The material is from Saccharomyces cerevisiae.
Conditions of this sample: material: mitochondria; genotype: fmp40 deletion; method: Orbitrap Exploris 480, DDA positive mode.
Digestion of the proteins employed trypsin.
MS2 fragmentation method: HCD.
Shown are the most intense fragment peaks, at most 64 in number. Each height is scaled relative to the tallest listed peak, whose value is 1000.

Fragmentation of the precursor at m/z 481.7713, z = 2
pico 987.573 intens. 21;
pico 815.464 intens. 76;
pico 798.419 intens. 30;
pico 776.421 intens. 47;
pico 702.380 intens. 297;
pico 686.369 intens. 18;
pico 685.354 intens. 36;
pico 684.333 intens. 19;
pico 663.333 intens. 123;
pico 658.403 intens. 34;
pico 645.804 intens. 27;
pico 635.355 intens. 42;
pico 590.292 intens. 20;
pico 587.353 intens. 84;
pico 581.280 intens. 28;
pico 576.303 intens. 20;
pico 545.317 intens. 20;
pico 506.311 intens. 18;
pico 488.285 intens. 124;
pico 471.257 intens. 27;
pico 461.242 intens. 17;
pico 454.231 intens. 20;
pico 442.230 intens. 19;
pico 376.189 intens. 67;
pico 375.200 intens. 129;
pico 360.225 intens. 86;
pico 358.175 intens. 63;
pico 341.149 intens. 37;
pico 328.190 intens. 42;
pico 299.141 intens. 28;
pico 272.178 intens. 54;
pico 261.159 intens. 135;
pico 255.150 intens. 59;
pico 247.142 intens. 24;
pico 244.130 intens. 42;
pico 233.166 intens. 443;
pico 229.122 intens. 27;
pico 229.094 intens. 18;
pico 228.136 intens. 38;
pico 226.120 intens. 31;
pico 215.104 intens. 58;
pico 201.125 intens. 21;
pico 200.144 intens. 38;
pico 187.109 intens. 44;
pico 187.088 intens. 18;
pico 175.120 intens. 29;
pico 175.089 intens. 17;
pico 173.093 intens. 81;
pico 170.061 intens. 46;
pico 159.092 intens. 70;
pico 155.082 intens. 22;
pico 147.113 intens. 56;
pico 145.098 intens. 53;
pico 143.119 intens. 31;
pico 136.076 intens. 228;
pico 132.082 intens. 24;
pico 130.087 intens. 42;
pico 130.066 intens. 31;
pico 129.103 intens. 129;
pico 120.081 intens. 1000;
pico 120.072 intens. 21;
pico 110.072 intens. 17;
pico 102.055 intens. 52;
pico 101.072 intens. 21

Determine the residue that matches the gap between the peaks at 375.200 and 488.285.
The step is 113.085; leucine or isoleucine (L/I) has residue mass 113.084 and matches it.

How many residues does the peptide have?
The peptide has 8 residues.

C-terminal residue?
Lysine, symbol K.

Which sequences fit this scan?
{"FLDVLNNK": 0.99}

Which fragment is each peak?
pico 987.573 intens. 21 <?>;
pico 815.464 intens. 76 <y7>;
pico 798.419 intens. 30 <b7-H2O>;
pico 776.421 intens. 47 <?>;
pico 702.380 intens. 297 <b6>;
pico 686.369 intens. 18 <?>;
pico 685.354 intens. 36 <b6-NH3>;
pico 684.333 intens. 19 <?>;
pico 663.333 intens. 123 <?>;
pico 658.403 intens. 34 <?>;
pico 645.804 intens. 27 <?>;
pico 635.355 intens. 42 <?>;
pico 590.292 intens. 20 <?>;
pico 587.353 intens. 84 <y5>;
pico 581.280 intens. 28 <?>;
pico 576.303 intens. 20 <?>;
pico 545.317 intens. 20 <?>;
pico 506.311 intens. 18 <?>;
pico 488.285 intens. 124 <y4>;
pico 471.257 intens. 27 <y4-NH3>;
pico 461.242 intens. 17 <?>;
pico 454.231 intens. 20 <?>;
pico 442.230 intens. 19 <internal DVLN>;
pico 376.189 intens. 67 <b3>;
pico 375.200 intens. 129 <y3>;
pico 360.225 intens. 86 <?>;
pico 358.175 intens. 63 <b3-H2O>;
pico 341.149 intens. 37 <?>;
pico 328.190 intens. 42 <internal LDV>;
pico 299.141 intens. 28 <?>;
pico 272.178 intens. 54 <?>;
pico 261.159 intens. 135 <b2>;
pico 255.150 intens. 59 <?>;
pico 247.142 intens. 24 <?>;
pico 244.130 intens. 42 <y2-NH3>;
pico 233.166 intens. 443 <a2>;
pico 229.122 intens. 27 <?>;
pico 229.094 intens. 18 <internal NN>;
pico 228.136 intens. 38 <internal LN>;
pico 226.120 intens. 31 <?>;
pico 215.104 intens. 58 <internal DV>;
pico 201.125 intens. 21 <?>;
pico 200.144 intens. 38 <?>;
pico 187.109 intens. 44 <internal DV-CO>;
pico 187.088 intens. 18 <?>;
pico 175.120 intens. 29 <?>;
pico 175.089 intens. 17 <?>;
pico 173.093 intens. 81 <?>;
pico 170.061 intens. 46 <?>;
pico 159.092 intens. 70 <?>;
pico 155.082 intens. 22 <?>;
pico 147.113 intens. 56 <y1>;
pico 145.098 intens. 53 <?>;
pico 143.119 intens. 31 <?>;
pico 136.076 intens. 228 <?>;
pico 132.082 intens. 24 <?>;
pico 130.087 intens. 42 <y1-NH3>;
pico 130.066 intens. 31 <?>;
pico 129.103 intens. 129 <y1-H2O>;
pico 120.081 intens. 1000 <immonium F>;
pico 120.072 intens. 21 <?>;
pico 110.072 intens. 17 <?>;
pico 102.055 intens. 52 <?>;
pico 101.072 intens. 21 <?>

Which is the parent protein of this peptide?
Uncharacterized ABC transporter ATP-binding protein YDR061W (YDR061W, Q12298), residues 52 to 59.